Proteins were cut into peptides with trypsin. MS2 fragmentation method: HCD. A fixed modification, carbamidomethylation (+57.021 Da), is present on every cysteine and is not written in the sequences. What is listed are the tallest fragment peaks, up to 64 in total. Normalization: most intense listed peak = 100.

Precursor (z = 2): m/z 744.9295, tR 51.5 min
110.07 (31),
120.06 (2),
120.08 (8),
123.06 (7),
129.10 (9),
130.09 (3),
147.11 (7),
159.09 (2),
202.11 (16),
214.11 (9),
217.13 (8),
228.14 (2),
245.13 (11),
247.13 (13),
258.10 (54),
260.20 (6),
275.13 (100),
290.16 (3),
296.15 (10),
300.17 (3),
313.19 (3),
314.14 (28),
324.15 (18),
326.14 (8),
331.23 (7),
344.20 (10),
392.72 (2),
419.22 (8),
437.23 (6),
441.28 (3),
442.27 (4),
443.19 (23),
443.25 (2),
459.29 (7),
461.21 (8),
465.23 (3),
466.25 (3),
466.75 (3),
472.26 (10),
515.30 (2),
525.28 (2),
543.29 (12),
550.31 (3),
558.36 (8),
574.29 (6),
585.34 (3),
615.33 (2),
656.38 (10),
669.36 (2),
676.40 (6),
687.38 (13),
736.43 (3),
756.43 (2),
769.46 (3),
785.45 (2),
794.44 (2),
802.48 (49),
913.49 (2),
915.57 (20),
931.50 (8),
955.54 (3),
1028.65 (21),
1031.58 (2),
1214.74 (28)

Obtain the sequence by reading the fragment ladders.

Precursor neutral mass is 1487.844 Da (m/z 744.9295, charge state 2+).

Reading from the C-terminal end, the y series starts at water plus a proton (19.018):
y1 147.11: +128.09 = K
y2 260.20: +113.09 = L/I
y3 331.23: +71.03 = A
y4 459.29: +128.06 = Q
y5 558.36: +99.07 = V
y7 802.48: +244.12 = a gap that fits F + P, or L/I + M (order open)
y8 915.57: +113.09 = L/I
y9 1028.65: +113.08 = L/I
y10 1214.74: +186.09 = W
Delta (MH+ - last y): 274.11 = maybe H + H

The b series is read from the N-terminus and starts from a proton (1.007):
b2 275.13: +274.12 = maybe H + H
b3 461.21: +186.08 = W
b4 574.29: +113.08 = L/I
b5 687.38: +113.09 = L/I
b7 931.50: +244.12 = a gap that fits F + P, or L/I + M (order open)

Sequence with mass gaps: [gap 274.12]WLL[gap 244.12]VQALK. I and L are not distinguished.

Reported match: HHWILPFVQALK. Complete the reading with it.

274.12 = HH (calculated 274.118)
244.12 = PF (calculated 244.121)
Its calculated mass is 1487.840 Da, and the precursor gives 1487.844.

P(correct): 99%
Ions assigned: {"275.13": "b2", "802.48": "y7", "110.07": "imm. H", "1214.74": "y10", "443.19": "b3-H2O", "1028.65": "y9", "915.57": "y8", "324.15": "internal HW", "247.13": "a2", "687.38": "b5", "543.29": "internal PFVQA", "245.13": "internal PF", "472.26": "internal PFVQ", "296.15": "internal HW-CO", "656.38": "internal PFVQAL", "344.20": "internal PFV", "129.10": "y1-H2O", "558.36": "y5", "931.50": "b7", "120.08": "imm. F", "461.21": "b3", "217.13": "internal PF-CO", "147.11": "y1", "331.23": "y3", "459.29": "y4", "676.40": "y11 2+", "574.29": "b4", "260.20": "y2", "437.23": "internal HWI", "442.27": "y4-NH3", "130.09": "y1-NH3", "300.17": "internal WI", "550.31": "internal HWIL", "313.19": "internal QAL", "466.75": "b7 2+ isotope", "466.25": "b7 2+", "441.28": "y4-H2O", "913.49": "b7-H2O", "159.09": "imm. W", "785.45": "y7-NH3", "392.72": "b6 2+", "669.36": "b5-H2O", "228.14": "internal VQ"}